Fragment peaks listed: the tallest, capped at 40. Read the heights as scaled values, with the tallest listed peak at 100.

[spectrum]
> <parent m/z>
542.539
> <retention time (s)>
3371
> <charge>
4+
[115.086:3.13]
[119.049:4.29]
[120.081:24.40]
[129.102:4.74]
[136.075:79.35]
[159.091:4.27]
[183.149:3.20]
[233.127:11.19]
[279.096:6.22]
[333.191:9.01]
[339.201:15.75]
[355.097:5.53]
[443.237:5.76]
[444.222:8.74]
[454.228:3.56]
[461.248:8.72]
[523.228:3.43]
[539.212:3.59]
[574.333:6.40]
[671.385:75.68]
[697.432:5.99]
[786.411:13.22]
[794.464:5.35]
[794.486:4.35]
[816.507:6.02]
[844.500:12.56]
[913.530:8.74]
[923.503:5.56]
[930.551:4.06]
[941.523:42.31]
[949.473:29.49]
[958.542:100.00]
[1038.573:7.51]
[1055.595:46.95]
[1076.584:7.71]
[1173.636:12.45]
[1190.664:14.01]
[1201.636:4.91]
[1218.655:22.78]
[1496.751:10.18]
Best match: KRLGELFNPYYDPLQWK (very strong, 99%)
Modified residues: none
Theoretical neutral mass: 2166.1262 Da
Intensity explained: 88%
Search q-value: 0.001
Precursor neutral mass: 2166.127 Da
Residues the ladder does not order: K1-L6, W16-K17
Assigned peaks:
120.08	immonium F
129.10	y1-H2O
136.08	immonium Y
159.09	immonium W
279.10	internal YD
333.19	y2
339.20	internal PLQ
443.24	y3-H2O
444.22	y3-NH3
454.23	internal DPLQ
461.25	y3
539.21	internal PYYD
574.33	y4
671.39	y5
697.43	b6
786.41	y6
816.51	a7
844.50	b7
930.55	a8
941.52	b8-NH3
949.47	y7
958.54	b8
1038.57	b9-NH3
1055.60	b9
1190.66	a10
1201.64	b10-NH3
1218.66	b10
1496.75	b12

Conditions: The study's record names Homo sapiens and Mus musculus. No protease step here; the peptides were measured undigested. The mass spectrometer was Q Exactive.